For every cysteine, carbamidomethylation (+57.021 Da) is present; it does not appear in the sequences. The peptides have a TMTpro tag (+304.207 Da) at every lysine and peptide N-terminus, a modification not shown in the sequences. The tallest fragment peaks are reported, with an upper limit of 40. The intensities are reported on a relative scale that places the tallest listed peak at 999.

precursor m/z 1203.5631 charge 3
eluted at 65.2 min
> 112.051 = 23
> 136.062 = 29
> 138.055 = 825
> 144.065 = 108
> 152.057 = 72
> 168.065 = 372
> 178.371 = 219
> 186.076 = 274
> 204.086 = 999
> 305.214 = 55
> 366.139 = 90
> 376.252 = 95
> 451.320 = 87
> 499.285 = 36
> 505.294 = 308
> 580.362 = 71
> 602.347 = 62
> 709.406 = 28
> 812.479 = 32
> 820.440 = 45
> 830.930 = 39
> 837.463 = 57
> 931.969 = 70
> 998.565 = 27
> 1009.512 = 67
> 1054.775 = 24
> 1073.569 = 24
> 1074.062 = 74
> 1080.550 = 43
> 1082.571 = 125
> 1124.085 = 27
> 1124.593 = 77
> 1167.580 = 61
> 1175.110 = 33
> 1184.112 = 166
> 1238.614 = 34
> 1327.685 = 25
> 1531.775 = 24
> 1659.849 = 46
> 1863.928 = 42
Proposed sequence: AEPPLNASAGDQEEK carrying about 1445 Da of N-glycan of unsettled composition (prob. 90%)
Observed mass: 3607.667 Da
Fragment matches: {"HexNAc fragment oxonium": 138.055, "HexNAc fragment oxonium": 144.065, "HexNAc-2H2O oxonium": 168.065, "HexNAc-H2O oxonium": 186.076, "HexNAc oxonium": 204.086, "cleaved tag": 305.214, "HexHexNAc oxonium": 366.139, "b(1)": 376.252, "y(1)": 451.320, "b(2)": 505.294, "y(2)": 580.362, "b(3)": 602.347, "y(3)": 709.406, "b(5)": 812.479, "y(4)-NH3": 820.440, "y(4)": 837.463, "y(6)": 1009.512, "y(7)": 1080.550, "Y0^2": 1082.571, "y(8)": 1167.580, "Y1^2": 1184.112, "y(9)": 1238.614, "b(11)": 1327.685, "y(13)": 1659.849}

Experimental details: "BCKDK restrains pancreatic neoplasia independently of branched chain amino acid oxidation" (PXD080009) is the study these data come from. Sampled organism(s): Mus musculus. Sample conditions: material: pancreas tissue; extract: phosphopeptide enrichment (Fe-NTA). The peptides come from proteins digested with trypsin. Fragmentation by HCD; spectra measured on Orbitrap Fusion Lumos.